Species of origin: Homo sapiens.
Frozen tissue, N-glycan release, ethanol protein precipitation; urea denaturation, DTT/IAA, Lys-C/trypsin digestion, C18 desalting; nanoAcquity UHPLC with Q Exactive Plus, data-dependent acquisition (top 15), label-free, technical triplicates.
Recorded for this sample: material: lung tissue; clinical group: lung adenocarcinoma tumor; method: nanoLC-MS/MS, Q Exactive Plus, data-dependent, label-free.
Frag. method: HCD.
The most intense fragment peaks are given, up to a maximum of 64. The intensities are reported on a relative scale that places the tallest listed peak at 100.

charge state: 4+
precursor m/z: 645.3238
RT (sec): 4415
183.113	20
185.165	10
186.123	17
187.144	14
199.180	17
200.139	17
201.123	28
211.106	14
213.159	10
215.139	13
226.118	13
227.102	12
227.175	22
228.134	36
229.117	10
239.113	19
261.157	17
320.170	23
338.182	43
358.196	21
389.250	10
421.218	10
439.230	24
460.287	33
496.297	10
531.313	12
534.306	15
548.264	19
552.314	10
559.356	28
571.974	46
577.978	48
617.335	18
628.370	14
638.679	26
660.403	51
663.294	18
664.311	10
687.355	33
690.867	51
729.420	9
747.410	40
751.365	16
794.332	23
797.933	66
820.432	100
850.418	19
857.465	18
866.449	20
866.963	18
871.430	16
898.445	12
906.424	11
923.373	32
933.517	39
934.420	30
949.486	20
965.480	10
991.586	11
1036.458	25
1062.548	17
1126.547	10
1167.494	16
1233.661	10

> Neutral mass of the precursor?
2577.266 Da, where the mass equals 4 times (m/z − 1.00728).

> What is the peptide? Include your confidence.
ENC[Carbamidomethyl]DKSLHTLFGDKLC[Carbamidomethyl]TVATLR (almost certain)

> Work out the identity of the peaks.
SL-H2O internal 183.113
y(3)-H2O^2+ 186.123
TL-CO internal 187.144
SL internal 201.123
TL internal 215.139
HT internal 239.113
SLH-H2O internal 320.170
SLH internal 338.182
y(3) 389.250
SLHT internal 439.230
y(4) 460.287
y(9)^2+ 531.313
y(5) 559.356
y(15)^3+ 577.978
y(11)^2+ 617.335
y(6) 660.403
b(11)-H2O^2+ 664.311
y(12)^2+ 690.867
y(13)^2+ 747.410
y(14)^2+ 797.933
y(7) 820.432
y(15)-H2O^2+ 857.465
y(8) 933.517
y(11) 1233.661

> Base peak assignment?
Identity of m/z 820.432: y(7) - the last 7 residues (CTVATLR), charge 1+.

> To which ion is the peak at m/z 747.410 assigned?
m/z 747.410, ion y(13)^2+, the last 13 residues (LFGDKLCTVATLR), charge 2+.

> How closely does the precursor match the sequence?
We calculate m/z 645.3243, so the error is -0.7 ppm.

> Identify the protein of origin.
Albumin (ALB, P02768), residues 84 to 105.